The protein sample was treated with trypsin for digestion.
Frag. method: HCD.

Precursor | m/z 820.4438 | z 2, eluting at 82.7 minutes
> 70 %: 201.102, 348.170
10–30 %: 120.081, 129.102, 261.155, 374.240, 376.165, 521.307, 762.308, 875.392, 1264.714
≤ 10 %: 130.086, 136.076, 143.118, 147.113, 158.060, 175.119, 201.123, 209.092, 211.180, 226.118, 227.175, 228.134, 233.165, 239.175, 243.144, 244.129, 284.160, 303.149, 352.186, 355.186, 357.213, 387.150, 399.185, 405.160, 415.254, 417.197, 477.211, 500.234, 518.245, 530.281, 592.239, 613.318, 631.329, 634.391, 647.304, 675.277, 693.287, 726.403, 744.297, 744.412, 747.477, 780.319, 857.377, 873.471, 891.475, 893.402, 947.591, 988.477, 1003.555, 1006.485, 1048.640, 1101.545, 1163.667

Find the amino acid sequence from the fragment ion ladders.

The precursor ion at m/z 820.4438 carries charge 2+, so its neutral mass is 1638.873 Da.

y ladder (C-terminus first), start = water + proton (19.018):
y1 147.113: +128.095 = K
y2 261.155: +114.042 = N
y3 374.240: +113.085 = L/I
y4 521.307: +147.067 = F
y5 634.391: +113.084 = L/I
y6 747.477: +113.086 = L/I
y8 947.591: +200.114 = a gap that fits L/I + S, or T + V (order open)
y9 1048.640: +101.049 = T
y10 1163.667: +115.027 = D
y11 1264.714: +101.047 = T
Delta mass, final y ion to intact peptide (MH+): 375.17 = residues not identified by this step

b ladder from the N-terminus, baseline proton = 1.007:
b 376.165: +375.158 = residues not identified by this step
b 477.211: +101.046 = T
b 592.239: +115.028 = D
b 693.287: +101.048 = T
b 780.319: +87.032 = S
b 893.402: +113.083 = L/I
b 1006.485: +113.083 = L/I

What the steps support is {375.158}TDTSLLLFLNK; they leave the rest open. Mass does not tell L from I, so L stands for either.

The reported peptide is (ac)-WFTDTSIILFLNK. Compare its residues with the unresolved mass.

Gap 375.158 -> (ac)-WF (375.158)
Calculated mass 1638.866 Da; observed 1638.873 Da.

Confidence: 99%
Assigned peaks:
120.081 → immonium F
129.102 → y1-H2O
130.086 → y1-NH3
147.113 → y1
201.102 → a1
201.123 → int(SI)
227.175 → int(II)
228.134 → int(LN)
243.144 → y2-H2O
244.129 → y2-NH3
261.155 → y2
348.170 → a2
357.213 → y3-NH3
374.240 → y3
376.165 → b2
405.160 → int(TDTS)
415.254 → int(TSII)
417.197 → int(DTSI)
477.211 → b3
521.307 → y4
592.239 → b4
634.391 → y5
675.277 → b5-H2O
693.287 → b5
747.477 → y6
762.308 → b6-H2O
780.319 → b6
875.392 → b7-H2O
893.402 → b7
947.591 → y8
988.477 → b8-H2O
1006.485 → b8
1048.640 → y9
1163.667 → y10
1264.714 → y11